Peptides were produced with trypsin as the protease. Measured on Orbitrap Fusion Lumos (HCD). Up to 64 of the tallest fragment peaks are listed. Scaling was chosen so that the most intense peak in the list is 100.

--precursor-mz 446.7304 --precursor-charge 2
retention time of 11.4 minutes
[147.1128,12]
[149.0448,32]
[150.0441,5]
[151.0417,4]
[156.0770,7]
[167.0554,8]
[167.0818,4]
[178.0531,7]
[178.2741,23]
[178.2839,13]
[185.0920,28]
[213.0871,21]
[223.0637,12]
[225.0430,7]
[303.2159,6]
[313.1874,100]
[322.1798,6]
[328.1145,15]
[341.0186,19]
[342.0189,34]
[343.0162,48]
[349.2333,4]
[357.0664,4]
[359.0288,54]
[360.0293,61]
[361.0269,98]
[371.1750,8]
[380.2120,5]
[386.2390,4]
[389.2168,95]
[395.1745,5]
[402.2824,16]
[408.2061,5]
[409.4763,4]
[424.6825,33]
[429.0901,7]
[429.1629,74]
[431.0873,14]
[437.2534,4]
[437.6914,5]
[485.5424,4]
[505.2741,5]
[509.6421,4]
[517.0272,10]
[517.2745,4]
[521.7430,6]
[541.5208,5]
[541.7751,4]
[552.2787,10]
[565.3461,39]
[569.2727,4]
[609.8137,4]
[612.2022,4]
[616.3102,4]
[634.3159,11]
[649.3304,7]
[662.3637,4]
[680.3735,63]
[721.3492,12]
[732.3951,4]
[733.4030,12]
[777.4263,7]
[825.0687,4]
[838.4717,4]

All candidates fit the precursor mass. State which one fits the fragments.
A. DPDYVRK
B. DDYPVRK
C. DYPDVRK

DPDYVRK (A).

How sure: high, 99%
Ion assignments:
- y1, 147.11
- a2, 185.09
- b2, 213.09
- y2, 303.22
- b3, 328.11
- y6-H2O++, 380.21
- y6++, 389.22
- y3, 402.28
- y4, 565.35
- y5-H2O, 662.36
- y5, 680.37
- y6, 777.43